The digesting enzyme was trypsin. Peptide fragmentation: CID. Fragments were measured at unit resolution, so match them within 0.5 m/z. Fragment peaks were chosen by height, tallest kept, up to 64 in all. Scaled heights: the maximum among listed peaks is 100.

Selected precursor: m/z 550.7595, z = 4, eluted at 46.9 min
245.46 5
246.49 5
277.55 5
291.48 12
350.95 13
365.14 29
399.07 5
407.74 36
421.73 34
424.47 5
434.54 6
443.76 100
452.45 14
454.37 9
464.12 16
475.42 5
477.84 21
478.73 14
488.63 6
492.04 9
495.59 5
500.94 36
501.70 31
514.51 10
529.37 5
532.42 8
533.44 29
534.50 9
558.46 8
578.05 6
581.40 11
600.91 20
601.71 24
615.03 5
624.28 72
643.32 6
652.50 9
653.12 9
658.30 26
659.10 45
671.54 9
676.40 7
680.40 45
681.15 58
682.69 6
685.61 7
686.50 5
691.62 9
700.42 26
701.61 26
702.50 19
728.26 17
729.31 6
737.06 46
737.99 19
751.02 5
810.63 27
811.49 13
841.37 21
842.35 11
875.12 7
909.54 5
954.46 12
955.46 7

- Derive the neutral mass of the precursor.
  2199.009 Da, which is the difference m/z − 1.00728 multiplied by 4.

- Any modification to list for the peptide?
  Yes, report carbamidomethylation on C3.

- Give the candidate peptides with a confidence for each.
  PGC(cam)HEFLLMDDGKWMHVK (prob. 99%)

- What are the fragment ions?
  y5++ = 350.95, y3-H2O+ or b6++ = 365.14, b8++ = 477.84, y8++ or b13+++ = 500.94, y4+ = 514.51, y9++ = 558.46, b5+ = 581.40, b10++ = 600.91, y10++ = 624.28, b16+++ = 652.50, b11++ = 658.30, y11++ = 680.40, y5+ = 700.42, b6+ = 728.26, b6+ isotope = 729.31, y12++ = 737.06, b13++ = 751.02, y13++ = 810.63, b7+ = 841.37, b7+ isotope = 842.35, y14++ = 875.12, b15++ = 909.54, b8+ = 954.46, b8+ isotope = 955.46

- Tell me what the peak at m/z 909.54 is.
  The peak at m/z 909.54 is b15++: the first 15 residues (PGCHEFLLMDDGKWM), charge 2+.

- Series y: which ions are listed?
  y4, y5, y9, y10, y11, y12, y13 and y14.

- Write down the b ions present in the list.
  b5, b6, b7, b8, b10, b11, b13, b15 and b16.